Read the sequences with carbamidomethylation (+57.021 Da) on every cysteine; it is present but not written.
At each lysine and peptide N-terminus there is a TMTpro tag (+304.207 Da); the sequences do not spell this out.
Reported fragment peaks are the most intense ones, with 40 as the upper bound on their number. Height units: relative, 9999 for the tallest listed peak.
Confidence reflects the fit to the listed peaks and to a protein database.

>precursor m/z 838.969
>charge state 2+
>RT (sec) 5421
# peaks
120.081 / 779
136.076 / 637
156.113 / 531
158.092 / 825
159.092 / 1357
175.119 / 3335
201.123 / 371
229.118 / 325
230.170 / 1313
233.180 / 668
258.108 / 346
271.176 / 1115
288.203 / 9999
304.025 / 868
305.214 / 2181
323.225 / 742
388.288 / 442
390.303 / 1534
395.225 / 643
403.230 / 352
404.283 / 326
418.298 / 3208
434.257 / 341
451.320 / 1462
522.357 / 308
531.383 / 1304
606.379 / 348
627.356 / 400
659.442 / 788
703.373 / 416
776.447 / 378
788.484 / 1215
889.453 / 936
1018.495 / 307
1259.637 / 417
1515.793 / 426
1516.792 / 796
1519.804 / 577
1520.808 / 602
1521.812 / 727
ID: LIQEWNSVDLR
Match confidence: 0.99
Modified residues: only the fixed ones | Calculated monoisotopic mass: 1675.9218 Da | Cleavages seen: 8 of 10 | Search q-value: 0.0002 | Source protein: Bifunctional UDP-N-acetylglucosamine 2-epimerase/N-acetylmannosamine kinase (Gne, O35826) | Protein positions: 491-501 | Organism: Rattus norvegicus | Precursor neutral mass: 1675.923 Da
Matched peaks:
* 175.119 = y1
* 288.203 = y2
* 403.230 = y3
* 703.373 = y6
* 889.453 = y7
* 1018.495 = y8
* 1259.637 = y10
* 418.298 = b1
* 531.383 = b2
* 659.442 = b3
* 788.484 = b4
* 158.092 = y1-NH3
* 271.176 = y2-NH3
* 390.303 = a1
* 201.123 = internal DL-CO
* 229.118 = internal DL
* 258.108 = internal QE
* 159.092 = imm(W)
* 305.214 = cleaved tag

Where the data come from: Source organism: Rattus norvegicus. Experimental condition: strain: Wistar (RjHan:WI), male; material: liver; fraction: 2. Protease for the digest: trypsin. Instrument = Q Exactive HF; fragmentation = HCD.